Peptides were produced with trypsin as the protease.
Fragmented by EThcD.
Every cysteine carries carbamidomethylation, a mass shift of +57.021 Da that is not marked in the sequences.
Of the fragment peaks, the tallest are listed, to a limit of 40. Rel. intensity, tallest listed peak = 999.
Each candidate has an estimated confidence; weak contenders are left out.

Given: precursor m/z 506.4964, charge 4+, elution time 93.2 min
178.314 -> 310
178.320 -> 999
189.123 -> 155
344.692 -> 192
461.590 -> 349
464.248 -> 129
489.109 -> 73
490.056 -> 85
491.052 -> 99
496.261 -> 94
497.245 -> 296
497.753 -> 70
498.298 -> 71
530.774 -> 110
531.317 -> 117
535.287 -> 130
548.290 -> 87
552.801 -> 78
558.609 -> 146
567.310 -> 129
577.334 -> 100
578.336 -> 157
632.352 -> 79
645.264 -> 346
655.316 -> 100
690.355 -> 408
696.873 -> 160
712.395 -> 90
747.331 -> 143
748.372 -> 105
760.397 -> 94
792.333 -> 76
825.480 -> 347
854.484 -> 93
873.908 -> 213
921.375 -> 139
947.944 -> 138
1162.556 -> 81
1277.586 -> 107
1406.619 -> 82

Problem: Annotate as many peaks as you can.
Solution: z4 at 531.317; y13^3+ at 558.609; c4 at 645.264; z11^2+ at 690.355; c11^2+ at 747.331; c5 at 792.333; c13^2+ at 873.908; c6 at 921.375; c8 at 1162.556; c9 at 1277.586; c10 at 1406.619

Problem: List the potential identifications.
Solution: YWYDFELKDESRPFK (confidence 0.99)

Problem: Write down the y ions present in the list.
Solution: y13.

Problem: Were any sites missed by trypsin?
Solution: 1, after K8.

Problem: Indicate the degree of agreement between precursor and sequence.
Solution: Expected m/z 506.4954; deviation +2.1 ppm.